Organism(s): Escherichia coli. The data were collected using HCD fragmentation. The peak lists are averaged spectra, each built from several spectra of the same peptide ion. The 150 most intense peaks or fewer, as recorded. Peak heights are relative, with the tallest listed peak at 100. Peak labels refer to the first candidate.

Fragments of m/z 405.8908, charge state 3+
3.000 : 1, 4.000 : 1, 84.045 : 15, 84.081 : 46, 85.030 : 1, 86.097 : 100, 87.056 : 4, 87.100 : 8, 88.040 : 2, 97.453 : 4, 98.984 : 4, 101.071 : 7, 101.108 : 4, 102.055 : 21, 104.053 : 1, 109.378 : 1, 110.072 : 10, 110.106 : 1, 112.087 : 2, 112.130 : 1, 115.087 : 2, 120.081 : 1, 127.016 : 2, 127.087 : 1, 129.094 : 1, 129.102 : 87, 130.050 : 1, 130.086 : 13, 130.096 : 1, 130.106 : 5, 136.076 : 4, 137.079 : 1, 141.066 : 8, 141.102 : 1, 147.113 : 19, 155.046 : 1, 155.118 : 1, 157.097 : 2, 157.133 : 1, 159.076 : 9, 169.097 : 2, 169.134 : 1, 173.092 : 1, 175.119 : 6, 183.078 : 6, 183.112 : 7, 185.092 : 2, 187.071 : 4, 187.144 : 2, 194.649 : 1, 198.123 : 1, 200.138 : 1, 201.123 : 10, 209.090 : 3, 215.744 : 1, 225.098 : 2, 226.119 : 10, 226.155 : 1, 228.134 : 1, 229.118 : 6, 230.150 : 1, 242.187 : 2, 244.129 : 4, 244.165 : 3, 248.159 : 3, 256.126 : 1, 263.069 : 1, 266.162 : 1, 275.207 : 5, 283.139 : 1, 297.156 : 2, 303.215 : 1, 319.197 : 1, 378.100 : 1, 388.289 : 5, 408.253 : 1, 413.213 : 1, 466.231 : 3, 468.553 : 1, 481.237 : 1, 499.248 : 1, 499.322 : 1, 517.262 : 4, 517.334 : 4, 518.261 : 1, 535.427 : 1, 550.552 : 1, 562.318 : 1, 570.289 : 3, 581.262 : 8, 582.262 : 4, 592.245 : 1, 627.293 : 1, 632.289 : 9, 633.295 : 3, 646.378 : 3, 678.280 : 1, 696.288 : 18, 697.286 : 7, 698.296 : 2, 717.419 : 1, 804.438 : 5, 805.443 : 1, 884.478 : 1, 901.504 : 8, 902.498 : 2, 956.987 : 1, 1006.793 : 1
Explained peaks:
y1 +K	147.113
y2 +K	275.207
y3 +L	388.289
y3++	194.649
y4 +E	517.334
y5 +E	646.378
y6 +A	717.419
y7 +S	804.438
y8 +P	901.504
b2 +AN[+0.9840]	187.071
b5 +KPS	499.248
b6 +A	570.289
y1-H2O	129.102
y1-NH3	130.086
y4-H2O	499.322
y8-NH3	884.478
b3-H2O	297.156
b5-H2O	481.237
a2	159.076
PSA internal	256.126
PSAEEL internal	627.293
immonium E-H2O	84.045
immonium K-NH3	84.081
immonium L/I	86.097
immonium K	101.108
immonium E	102.055
immonium L/I 13C	87.100
y7 13C	805.443
y8 13C	902.498
Rank 1: AN[+0.9840]KPSAEELKK (99%)
PTMs: deamidation on N2
Formula: C52H90N14O19
Calculated monoisotopic mass: 1214.6507 Da
Explained intensity: 63%
Bonds covered: 9 of 10
Source protein: Peptide methionine sulfoxide reductase MsrB (msrB, P0A746)
Residues: 2-12
Order taken from the database: A1-N2